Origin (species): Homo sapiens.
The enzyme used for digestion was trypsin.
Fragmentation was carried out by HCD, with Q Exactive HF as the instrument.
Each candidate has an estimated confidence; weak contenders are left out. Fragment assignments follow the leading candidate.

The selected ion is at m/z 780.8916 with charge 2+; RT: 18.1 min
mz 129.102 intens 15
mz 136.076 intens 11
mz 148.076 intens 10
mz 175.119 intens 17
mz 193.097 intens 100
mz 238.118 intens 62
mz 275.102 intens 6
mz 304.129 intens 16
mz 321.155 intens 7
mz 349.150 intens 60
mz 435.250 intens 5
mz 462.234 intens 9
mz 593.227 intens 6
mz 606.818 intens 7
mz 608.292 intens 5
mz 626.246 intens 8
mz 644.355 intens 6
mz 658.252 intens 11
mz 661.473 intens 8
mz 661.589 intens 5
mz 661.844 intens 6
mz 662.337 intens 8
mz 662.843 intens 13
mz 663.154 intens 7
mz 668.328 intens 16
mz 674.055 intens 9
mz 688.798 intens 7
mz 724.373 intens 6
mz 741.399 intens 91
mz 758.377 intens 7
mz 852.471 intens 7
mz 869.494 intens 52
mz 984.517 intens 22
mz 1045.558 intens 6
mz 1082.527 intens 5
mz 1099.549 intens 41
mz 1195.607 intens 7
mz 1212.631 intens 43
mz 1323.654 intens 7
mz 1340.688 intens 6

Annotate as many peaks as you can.
imm Y (136.08) | y1 (175.12) | a1 (193.10) | a2 (321.16) | b2 (349.15) | y7++ (435.25) | b3 (462.23) | y10++ (606.82) | y11-H2O++ (661.84) | y11-NH3++ (662.34) | y11-NH3++ M+1 (662.84) | y6-NH3 (724.37) | y6 (741.40) | y7-NH3 (852.47) | y7 (869.49) | y8 (984.52) | y9-NH3 (1082.53) | y9 (1099.55) | y10-NH3 (1195.61) | y10 (1212.63) | y11-NH3 (1323.65) | y11 (1340.69)

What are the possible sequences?
[+57.0215]-YQIDDKPNNQIR [fairly high, 85%]